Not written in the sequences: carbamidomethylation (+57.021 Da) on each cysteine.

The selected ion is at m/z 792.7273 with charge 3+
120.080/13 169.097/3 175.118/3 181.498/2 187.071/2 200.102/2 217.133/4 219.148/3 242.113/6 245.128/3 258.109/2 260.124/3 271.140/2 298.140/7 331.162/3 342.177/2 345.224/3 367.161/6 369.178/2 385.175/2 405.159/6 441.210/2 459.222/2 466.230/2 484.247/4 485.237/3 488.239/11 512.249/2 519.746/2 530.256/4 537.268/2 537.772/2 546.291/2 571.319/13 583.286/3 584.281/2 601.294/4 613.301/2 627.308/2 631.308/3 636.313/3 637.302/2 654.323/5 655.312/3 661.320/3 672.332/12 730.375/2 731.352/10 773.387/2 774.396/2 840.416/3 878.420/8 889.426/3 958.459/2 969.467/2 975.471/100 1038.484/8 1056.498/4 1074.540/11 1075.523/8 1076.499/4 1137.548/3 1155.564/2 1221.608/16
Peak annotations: 175.118 -> y1 +R; 345.224 -> y3 +LG; 571.319 -> y5 +PE; 731.352 -> y6 +C; 878.420 -> y7 +F; 975.471 -> y8 +P; 488.239 -> y8²⁺; 1074.540 -> y9 +V; 537.772 -> y9²⁺; 1221.608 -> y10 +F; 260.124 -> b3 +STA; 331.162 -> b4 +A; 459.222 -> b5 +Q; 530.256 -> b6 +A; 601.294 -> b7 +A; 672.332 -> b8 +A; 840.416 -> b10 +PA; 969.467 -> b11 +E; 1056.498 -> b12 +S; 1155.564 -> b13 +V; 242.113 -> b3-H2O; 441.210 -> b5-H2O; 512.249 -> b6-H2O; 583.286 -> b7-H2O; 654.323 -> b8-H2O; 655.312 -> b8-NH3; 1038.484 -> b12-H2O; 1137.548 -> b13-H2O; 169.097 -> int(AP); 200.102 -> int(AQ); 217.133 -> int(PF-CO); 245.128 -> int(PF); 271.140 -> int(AAQ); 298.140 -> int(PAE); 342.177 -> int(AAQA); 369.178 -> int(APAE); 405.159 -> int(PFC); 631.308 -> int(PAESVF); 120.080 -> imm. F
Leading candidate: STAAQAAAPAESVFVPFCPELGR 99%
Modifications: only the fixed ones; Molecular formula: C105H162N28O33S; Monoisotopic mass: 2375.1580 Da; Precursor mass error: +0.9 ppm; Intensity explained: 82%; Cleavages seen: 17 of 22; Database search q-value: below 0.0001; Neutral mass: 2375.160 Da; Residues whose order the peaks leave open: S1-A3, P9-A10, P19-E20, L21-G22

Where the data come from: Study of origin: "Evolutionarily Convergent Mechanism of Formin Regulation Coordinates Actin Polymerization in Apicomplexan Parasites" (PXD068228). The sample under study is from Toxoplasma gondii ME49. Bead-bound proteins boiled in reducing buffer, partly separated on 12% Bis-Tris gel, Coomassie-stained, excised, reduced, alkylated, trypsin-digested in gel; 2 h C18 nanoLC on Orbitrap Eclipse, data-dependent HCD MS2. Conditions of this sample: strain: ME49; extract: in-gel tryptic digest. The peptides result from digestion with trypsin. Spectra from Orbitrap Eclipse.